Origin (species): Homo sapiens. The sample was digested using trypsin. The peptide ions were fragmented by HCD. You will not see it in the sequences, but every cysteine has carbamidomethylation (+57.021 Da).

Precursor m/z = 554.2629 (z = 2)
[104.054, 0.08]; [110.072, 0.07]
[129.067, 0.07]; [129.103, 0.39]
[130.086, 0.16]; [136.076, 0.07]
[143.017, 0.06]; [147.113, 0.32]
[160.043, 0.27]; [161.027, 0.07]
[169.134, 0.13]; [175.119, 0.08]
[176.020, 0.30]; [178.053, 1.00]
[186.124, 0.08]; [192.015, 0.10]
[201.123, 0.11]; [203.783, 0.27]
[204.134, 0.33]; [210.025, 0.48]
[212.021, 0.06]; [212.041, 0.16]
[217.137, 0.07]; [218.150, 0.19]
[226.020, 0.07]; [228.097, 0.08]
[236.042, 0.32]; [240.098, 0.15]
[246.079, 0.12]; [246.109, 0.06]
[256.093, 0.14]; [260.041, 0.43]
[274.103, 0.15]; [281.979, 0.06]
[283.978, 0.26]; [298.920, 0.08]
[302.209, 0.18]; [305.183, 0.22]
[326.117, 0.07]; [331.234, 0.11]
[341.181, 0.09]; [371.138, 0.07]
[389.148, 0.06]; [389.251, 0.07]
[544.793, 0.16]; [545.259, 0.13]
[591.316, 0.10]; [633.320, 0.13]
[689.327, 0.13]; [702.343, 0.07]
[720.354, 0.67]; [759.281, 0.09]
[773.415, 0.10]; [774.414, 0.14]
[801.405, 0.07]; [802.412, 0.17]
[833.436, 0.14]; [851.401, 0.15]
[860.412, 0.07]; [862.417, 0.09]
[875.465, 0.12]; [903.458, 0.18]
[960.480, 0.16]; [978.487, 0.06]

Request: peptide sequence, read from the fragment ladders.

The 2+ precursor ion, m/z 554.2629, has neutral mass 1106.511 Da.

From the C-terminus, the y series, with water plus one proton (19.018) as its origin:
y1 147.113: +128.095 = K
y2 218.150: +71.037 = A
y3 331.234: +113.084 = L/I
y5 591.316: +260.082 = perhaps E + M (order unknown)
y6 720.354: +129.038 = E
y7 851.401: +131.047 = M
What is left from the last y ion to MH+: 256.12 = maybe Q + Q

That gives (256.12 Da)ME(260.082 Da)LAK; these steps do not settle the rest. Read L as L or I.

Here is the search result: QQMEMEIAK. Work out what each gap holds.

QQ weighs 256.117, for the gap of 256.12.
ME weighs 260.083, for the gap of 260.082.
Calculated mass 1106.510 Da; observed 1106.511 Da.

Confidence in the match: almost certain
Annotated peaks:
y(1): 147.113
y(2): 218.150
y(3): 331.234
y(5): 591.316
y(6): 720.354
y(7): 851.401
y(1)-H2O: 129.103
y(1)-NH3: 130.086
y(2)-NH3: 201.123
y(6)-H2O: 702.343
b(2)-NH3: 240.098
b(3)-NH3: 371.138
b(6)-H2O: 759.281
precursor-H2O++: 545.259
internal QME: 389.148
imm M: 104.054